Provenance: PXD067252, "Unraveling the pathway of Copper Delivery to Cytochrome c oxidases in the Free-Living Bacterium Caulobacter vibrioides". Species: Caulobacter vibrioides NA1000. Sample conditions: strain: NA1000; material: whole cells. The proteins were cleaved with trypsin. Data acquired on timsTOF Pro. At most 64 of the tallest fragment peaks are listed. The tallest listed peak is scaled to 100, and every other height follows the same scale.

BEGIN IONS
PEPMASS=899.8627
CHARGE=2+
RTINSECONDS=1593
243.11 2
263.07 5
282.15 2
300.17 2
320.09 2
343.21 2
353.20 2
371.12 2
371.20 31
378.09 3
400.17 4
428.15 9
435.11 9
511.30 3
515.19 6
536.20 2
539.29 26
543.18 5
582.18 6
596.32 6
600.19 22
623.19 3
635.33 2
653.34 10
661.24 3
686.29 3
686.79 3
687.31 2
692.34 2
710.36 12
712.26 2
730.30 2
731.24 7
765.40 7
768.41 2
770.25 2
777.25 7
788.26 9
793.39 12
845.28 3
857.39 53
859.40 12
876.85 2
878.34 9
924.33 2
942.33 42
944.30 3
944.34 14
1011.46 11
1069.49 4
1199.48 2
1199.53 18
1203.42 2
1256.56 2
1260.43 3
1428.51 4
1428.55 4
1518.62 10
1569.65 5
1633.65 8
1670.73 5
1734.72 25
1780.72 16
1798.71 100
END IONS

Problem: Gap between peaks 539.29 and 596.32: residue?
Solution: The residue matching the gap of 57.03 is glycine (G), residue mass 57.02.

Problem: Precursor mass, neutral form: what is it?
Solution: 1797.711 Da [(m/z − 1.00728) × 2].

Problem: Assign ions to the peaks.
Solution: int GGGA (243.11), b4-H2O (282.15), b4 (300.17), int GDM(+15.99) (320.09), a5 (343.21), b5-H2O (353.20), b5 (371.20), int DM(+15.99)D (378.09), int PGGMG (400.17), y3 (428.15), int GDM(+15.99)D (435.11), a7 (511.30), int PGGMGD (515.19), y5-CH4SO (536.20), b7 (539.29), y4 (543.18), y5-H2O (582.18), b8 (596.32), y5 (600.19), b9 (653.34), b17²⁺ (686.29), b17²⁺ iso1 (686.79), b10-H2O (692.34), b10 (710.36), y6 (731.24), y7-H2O (770.25), y7 (788.26), b11-CH4SO (793.39), y8 (845.28), b11 (857.39), y9-CH4SO (878.34), y9-H2O (924.33), y9 (942.33), b13 (1011.46), b15 (1199.53), y12 (1203.42), b16 (1256.56), y13 (1260.43), y15 (1428.51), b18 (1518.62), b19 (1633.65), precursor (1798.71)

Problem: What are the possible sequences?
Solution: KGGGAPAGGGM(+15.99)PGGMGDM(+15.99)DF 99%

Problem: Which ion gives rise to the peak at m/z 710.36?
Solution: The ion observed at m/z 710.36 is b10. It represents the first 10 residues (KGGGAPAGGG), charge 1+.

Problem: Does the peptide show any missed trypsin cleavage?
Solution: Count: 1. Location: after K1.

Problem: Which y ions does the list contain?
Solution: y3, y4, y5, y6, y7, y8, y9, y12, y13 and y15.